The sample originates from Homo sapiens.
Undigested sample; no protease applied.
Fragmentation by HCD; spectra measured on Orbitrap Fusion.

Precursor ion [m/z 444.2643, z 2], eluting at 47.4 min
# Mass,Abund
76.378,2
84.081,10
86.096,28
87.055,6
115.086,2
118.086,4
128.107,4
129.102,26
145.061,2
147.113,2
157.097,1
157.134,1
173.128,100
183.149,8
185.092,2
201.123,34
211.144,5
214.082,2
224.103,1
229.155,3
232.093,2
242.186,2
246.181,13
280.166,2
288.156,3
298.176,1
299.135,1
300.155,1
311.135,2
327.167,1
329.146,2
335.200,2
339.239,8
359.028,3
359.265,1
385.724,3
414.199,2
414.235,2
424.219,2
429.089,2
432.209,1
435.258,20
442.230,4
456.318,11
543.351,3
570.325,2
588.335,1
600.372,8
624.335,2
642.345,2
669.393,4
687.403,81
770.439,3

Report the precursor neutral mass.
886.514 Da, obtained as 2 × (m/z − 1.00728).

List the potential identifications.
SLSGSPLKV (0.99)

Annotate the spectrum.
173.13 (a2) | 687.40 (y7) | 201.12 (b2) | 86.10 (imm(L/I)) | 435.26 (prec-H2O++) | 246.18 (y2) | 456.32 (y4) | 84.08 (imm(K-NH3)) | 339.24 (int. PLK) | 600.37 (y6) | 183.15 (int. PL-CO) | 211.14 (int. PL) | 669.39 (y7-H2O) | 118.09 (y1) | 770.44 (b8) | 288.16 (b3) | 543.35 (y5) | 229.16 (y2-NH3) | 385.72 (b8++) | 242.19 (int. LK) | 185.09 (int. SP) | 642.35 (b7) | 145.06 (int. SG) | 624.34 (b7-H2O) | 329.15 (int. SGSP) | 232.09 (int. SGS) | 280.17 (int. SPL-H2O) | 214.08 (int. SGS-H2O) | 414.20 (b5-H2O) | 335.20 (y7-H2O++) | 157.10 (int. SP-CO) | 298.18 (int. SPL) | 432.21 (b5) | 359.27 (y3) | 327.17 (b4-H2O)

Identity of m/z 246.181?
At m/z 246.181: y2, corresponding to the last 2 residues (KV), charge 1+.

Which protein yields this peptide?
Tyrosine-protein kinase BAZ1B (BAZ1B, Q9UIG0), residues 345 to 353.

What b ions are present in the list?
b2, b3, b5, b7 and b8.

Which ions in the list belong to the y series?
y1, y2, y3, y4, y5, y6 and y7.